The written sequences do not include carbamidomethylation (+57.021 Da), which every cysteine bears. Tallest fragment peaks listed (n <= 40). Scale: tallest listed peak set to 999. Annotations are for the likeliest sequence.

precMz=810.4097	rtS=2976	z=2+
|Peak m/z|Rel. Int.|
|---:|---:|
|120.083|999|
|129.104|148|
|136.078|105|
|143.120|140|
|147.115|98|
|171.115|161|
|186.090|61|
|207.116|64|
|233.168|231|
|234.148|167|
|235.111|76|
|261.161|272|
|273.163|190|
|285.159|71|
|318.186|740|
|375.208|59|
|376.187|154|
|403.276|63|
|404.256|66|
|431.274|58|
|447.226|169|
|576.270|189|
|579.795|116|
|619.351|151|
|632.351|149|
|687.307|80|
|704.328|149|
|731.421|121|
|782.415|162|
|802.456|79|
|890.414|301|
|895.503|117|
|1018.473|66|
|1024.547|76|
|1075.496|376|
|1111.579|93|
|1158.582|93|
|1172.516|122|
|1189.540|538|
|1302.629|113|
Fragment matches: F immonium at 120.083, y1-H2O+ at 129.104, a2+ at 143.120, y1+ at 147.115, b2+ at 171.115, int. GQ at 186.090, y3+ at 261.161, int. ING at 285.159, b3+ at 318.186, int. FIN at 375.208, y4+ at 376.187, a4+ at 403.276, b4+ at 431.274, y5+ at 447.226, y6+ at 576.270, y7-NH3+ at 687.307, y7+ at 704.328, y8+ at 890.414, y9+ at 1018.473, y10+ at 1075.496, y11-NH3+ at 1172.516, y11+ at 1189.540, y12+ at 1302.629
Rank 1: GLFINGQWQEADGGK (99%)
Modified residues: none
Theoretical neutral mass: 1618.7740 Da
Error: +19.1 ppm
Share of listed intensity explained: 71%
Backbone bonds with an ion: 12 of 14
Observed mass: 1618.805 Da
Looks chimeric with: KFDAAVVANADNTSELYSQAVSK [z=3] - y2+ at 234.148, y4+ at 404.256, y6+ at 619.351, b6+ at 632.351, b7+ at 731.421, y7+ at 782.415, b8+ at 802.456, y8+ at 895.503, y9+ at 1024.547, y10+ at 1111.579

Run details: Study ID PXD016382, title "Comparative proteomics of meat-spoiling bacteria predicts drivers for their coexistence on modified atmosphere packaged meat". The sample: material: bacterial cells; medium: meat simulation medium; time: exponential growth phase. Digestion: trypsin. Fragmentation by HCD; spectra measured on Q Exactive HF-X.